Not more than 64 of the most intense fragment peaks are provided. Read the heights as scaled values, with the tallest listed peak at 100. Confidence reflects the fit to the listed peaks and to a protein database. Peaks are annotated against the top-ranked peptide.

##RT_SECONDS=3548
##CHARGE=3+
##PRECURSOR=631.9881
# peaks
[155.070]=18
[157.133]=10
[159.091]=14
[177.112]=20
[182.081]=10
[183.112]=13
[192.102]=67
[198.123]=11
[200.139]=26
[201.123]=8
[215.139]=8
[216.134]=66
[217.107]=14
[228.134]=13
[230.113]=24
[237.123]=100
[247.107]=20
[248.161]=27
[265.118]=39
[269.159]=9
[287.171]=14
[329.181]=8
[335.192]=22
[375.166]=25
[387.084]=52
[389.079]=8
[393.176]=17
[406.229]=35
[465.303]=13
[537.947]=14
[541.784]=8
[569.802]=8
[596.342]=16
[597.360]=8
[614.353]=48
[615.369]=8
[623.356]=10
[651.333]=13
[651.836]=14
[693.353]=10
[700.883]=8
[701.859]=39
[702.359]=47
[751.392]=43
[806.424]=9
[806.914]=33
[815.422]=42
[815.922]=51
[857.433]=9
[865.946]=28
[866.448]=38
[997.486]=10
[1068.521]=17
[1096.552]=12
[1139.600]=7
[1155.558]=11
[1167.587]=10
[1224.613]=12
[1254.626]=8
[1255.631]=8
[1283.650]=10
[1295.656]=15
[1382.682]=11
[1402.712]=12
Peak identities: 248.16: y(2) | 335.19: y(3) | 406.23: y(4) | 569.80: y(9)^2 | 651.33: y(10)^2 | 1402.71: y(11) | 701.86: y(11)^2 | 751.39: y(12)^2 | 815.42: y(13)^2 | 865.95: y(14)^2 | 265.12: b(2) | 393.18: b(3) | 1283.65: y(10)-H2O | 806.42: y(13)-H2O^2 | 806.91: y(13)-NH3^2 | 857.43: y(14)-NH3^2 | 247.11: b(2)-H2O | 375.17: b(3)-H2O | 237.12: a(2) | 183.11: internal-VT-H2O | 198.12: internal-SK-H2O | 200.14: internal-QV-CO | 201.12: internal-VT | 216.13: internal-SK | 228.13: internal-QV | 230.11: internal-TQ | 269.16: internal-ASK-H2O | 287.17: internal-ASK | 329.18: internal-TQV | 159.09: immonium W | 651.84: y(10)^2 isotope | 702.36: y(11)^2 isotope | 815.92: y(13)^2 isotope | 866.45: y(14)^2 isotope
Call: YTQVTYYRNWIASKT
Estimated probability: 0.99
Mods: none | Chemical formula: C88H128N22O25 | Theoretical neutral mass: 1892.9421 Da | Mass error: +0.2 ppm | Matched intensity: 65% | Bonds covered: 9 of 14 | Source protein: Transmembrane protease serine 11A (TMPRSS11A, Q6ZMR5) | Species: Homo sapiens | Measured neutral mass: 1892.942 Da | Residues whose order the peaks leave open: Y7-I11, K14-T15

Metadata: This one is from Homo sapiens. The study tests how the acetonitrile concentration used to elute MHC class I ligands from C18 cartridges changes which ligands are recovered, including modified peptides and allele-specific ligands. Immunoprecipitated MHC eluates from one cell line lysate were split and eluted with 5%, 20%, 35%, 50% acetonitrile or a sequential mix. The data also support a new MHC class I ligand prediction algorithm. Experimental condition: strain: LP-1; material: cell line MHC class I immunopeptides; extract: 50% acetonitrile C18 elution. Data were acquired on peptides that had not been treated with a protease. Acquired on Q Exactive with HCD.